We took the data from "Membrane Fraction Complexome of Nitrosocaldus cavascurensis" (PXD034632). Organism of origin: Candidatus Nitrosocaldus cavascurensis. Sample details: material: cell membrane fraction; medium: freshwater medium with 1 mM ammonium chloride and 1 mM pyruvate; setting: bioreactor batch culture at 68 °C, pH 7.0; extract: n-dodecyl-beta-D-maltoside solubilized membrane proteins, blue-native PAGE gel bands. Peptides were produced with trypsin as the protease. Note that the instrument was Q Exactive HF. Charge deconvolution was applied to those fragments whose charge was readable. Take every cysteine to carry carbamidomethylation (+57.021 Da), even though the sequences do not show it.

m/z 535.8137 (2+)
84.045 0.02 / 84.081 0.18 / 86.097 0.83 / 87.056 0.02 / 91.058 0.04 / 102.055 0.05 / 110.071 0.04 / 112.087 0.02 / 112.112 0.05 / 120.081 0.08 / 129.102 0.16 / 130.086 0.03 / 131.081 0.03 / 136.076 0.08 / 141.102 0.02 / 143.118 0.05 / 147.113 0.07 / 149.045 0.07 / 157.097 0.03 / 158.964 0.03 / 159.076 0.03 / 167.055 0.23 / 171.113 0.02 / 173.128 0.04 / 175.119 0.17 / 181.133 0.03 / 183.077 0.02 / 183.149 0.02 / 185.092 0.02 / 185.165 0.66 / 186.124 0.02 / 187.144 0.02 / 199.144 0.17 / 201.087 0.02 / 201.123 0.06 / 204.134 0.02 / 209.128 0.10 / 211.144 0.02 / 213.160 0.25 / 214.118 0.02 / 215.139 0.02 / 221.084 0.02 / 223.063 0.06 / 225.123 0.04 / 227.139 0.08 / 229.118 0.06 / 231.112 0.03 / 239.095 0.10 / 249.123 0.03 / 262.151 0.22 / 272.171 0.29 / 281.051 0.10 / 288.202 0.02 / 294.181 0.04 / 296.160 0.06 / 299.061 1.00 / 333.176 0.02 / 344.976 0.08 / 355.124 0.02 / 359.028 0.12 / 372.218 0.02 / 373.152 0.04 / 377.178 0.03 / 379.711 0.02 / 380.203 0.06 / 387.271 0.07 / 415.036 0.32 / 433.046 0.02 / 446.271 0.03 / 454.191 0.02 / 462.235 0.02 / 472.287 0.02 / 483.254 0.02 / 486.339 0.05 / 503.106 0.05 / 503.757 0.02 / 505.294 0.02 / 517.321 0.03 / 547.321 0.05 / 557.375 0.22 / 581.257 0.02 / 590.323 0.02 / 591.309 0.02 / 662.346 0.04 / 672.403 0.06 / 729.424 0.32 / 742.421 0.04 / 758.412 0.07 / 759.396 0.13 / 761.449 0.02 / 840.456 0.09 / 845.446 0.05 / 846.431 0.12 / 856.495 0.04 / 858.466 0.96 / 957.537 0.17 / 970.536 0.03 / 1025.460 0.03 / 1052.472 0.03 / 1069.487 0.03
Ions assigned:
* 84.045 = E-H2O immonium
* 86.097 = L/I immonium
* 102.055 = E immonium
* 112.087 = R-NH3 immonium
* 143.118 = int AV-CO
* 171.113 = int AV
* 175.119 = y1
* 185.165 = a2
* 199.144 = int VV
* 201.123 = int VE-CO
* 213.160 = b2
* 229.118 = int VE
* 288.202 = y2
* 387.271 = y3
* 486.339 = y4
* 557.375 = y5
* 672.403 = y6
* 729.424 = y7
* 840.456 = y8-H2O
* 858.466 = y8
* 957.537 = y9
Peptide: IVEGDAVVIR 99%
Modified residues: none
Error: -0.3 ppm
Share of listed intensity explained: 45%
Bond coverage: 9 of 9
Source protein: Dihydroxy-acid dehydratase (ilvD, A0A2K5ARQ3)
Location: 434-443
Measured neutral mass: 1069.613 Da